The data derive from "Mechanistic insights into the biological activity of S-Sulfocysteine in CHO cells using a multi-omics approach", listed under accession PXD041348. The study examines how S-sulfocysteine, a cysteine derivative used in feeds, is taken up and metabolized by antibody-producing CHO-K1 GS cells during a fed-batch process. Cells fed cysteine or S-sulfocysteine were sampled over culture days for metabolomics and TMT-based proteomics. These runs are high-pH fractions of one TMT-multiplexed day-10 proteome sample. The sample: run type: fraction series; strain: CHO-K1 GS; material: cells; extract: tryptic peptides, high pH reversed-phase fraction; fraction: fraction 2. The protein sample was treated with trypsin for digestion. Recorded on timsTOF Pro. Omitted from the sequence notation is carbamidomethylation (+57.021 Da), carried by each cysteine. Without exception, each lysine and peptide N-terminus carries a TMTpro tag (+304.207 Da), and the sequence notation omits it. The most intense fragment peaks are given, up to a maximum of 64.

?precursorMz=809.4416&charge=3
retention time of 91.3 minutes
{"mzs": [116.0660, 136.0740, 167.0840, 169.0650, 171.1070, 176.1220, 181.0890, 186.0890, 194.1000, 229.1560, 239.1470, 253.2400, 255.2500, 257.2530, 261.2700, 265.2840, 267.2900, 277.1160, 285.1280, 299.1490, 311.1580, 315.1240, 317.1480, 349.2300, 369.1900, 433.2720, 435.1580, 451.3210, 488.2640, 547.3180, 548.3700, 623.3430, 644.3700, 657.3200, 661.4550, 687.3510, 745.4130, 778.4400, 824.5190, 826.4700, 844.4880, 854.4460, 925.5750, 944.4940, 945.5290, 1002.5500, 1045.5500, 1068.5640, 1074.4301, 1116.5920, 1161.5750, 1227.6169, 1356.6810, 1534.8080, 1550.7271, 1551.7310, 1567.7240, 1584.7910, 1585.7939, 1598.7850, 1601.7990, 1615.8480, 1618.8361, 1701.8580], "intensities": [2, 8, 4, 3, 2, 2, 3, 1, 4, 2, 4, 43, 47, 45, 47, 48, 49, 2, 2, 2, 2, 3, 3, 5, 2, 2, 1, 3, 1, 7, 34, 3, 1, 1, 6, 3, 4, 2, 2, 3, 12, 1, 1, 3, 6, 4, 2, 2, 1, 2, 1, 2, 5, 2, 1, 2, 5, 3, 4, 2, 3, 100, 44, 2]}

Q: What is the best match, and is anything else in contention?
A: QNPTVTGNQEQTYLPK
Confidence in the match: 0.99
Other contenders: none found

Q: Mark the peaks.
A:
136.0740 imm Y
433.2720 b_1
451.3210 y_1
547.3180 b_2
548.3700 y_2
644.3700 b_3
661.4550 y_3
745.4130 b_4
824.5190 y_4
826.4700 b_5-H2O
844.4880 b_5
925.5750 y_5
945.5290 b_6
1002.5500 b_7
1116.5920 b_8
1227.6169 b_9-NH3
1356.6810 b_10-NH3
1584.7910 b_12-H2O
1585.7939 b_12-NH3

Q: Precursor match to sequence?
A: The calculated m/z comes out at 809.4439, for an error of -2.8 ppm.

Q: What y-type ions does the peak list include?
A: y1, y2, y3, y4 and y5.

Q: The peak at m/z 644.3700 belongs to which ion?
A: m/z 644.3700 is labelled b_3, which refers to the first 3 residues (QNP), charge 1+.

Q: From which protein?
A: La-related protein 4 isoform X2 (Larp4, A0A9J7JC52), residues 410 to 425; it is shared, with other genes numbering 1.